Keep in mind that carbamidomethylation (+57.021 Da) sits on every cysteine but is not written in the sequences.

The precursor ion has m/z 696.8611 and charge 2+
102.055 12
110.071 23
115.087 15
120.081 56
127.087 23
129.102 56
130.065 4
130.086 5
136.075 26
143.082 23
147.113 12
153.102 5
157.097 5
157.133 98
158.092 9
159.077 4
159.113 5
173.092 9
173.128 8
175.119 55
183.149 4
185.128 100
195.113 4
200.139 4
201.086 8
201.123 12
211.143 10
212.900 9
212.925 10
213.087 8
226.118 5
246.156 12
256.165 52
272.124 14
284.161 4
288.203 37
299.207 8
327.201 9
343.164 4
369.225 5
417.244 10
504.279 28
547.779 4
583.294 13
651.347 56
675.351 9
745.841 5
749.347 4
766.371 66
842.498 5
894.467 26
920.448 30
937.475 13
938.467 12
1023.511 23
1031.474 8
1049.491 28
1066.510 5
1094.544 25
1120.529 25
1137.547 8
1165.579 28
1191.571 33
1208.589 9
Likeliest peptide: ALAAEK[Carbamyl]DFSEIR (confidence 90%)
Matched intensity: 66%; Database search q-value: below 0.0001; Residues whose order the peaks leave open: A1-L2
Interpreted peaks:
| m/z | ion |
|---|---|
| 185.128 | b(2) |
| 157.133 | a(2) |
| 766.371 | y(6) |
| 120.081 | imm(F) |
| 651.347 | y(5) |
| 175.119 | y(1) |
| 256.165 | b(3) |
| 288.203 | y(2) |
| 1191.571 | y(10)-NH3 |
| 920.448 | y(7)-NH3 |
| 1049.491 | y(8)-NH3 |
| 504.279 | y(4) |
| 1120.529 | y(9)-NH3 |
| 143.082 | int. AA |
| 115.087 | int. AA-CO |
| 272.124 | int. AAE |
| 937.475 | y(7) |
| 102.055 | imm(E) |
| 417.244 | y(3) |
| 173.092 | int. AE-CO |
| 158.092 | y(1)-NH3 |
| 1208.589 | y(10) |
| 327.201 | b(4) |
| 201.086 | int. AE |
| 1137.547 | y(9) |
| 299.207 | a(4) |
| 1066.510 | y(8) |
| 749.347 | y(6)-NH3 |

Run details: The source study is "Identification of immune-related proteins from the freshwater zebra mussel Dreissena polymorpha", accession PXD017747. Sample source (organism): Dreissena polymorpha. The sample was digested using trypsin. Mass spectrometer: Q Exactive HF.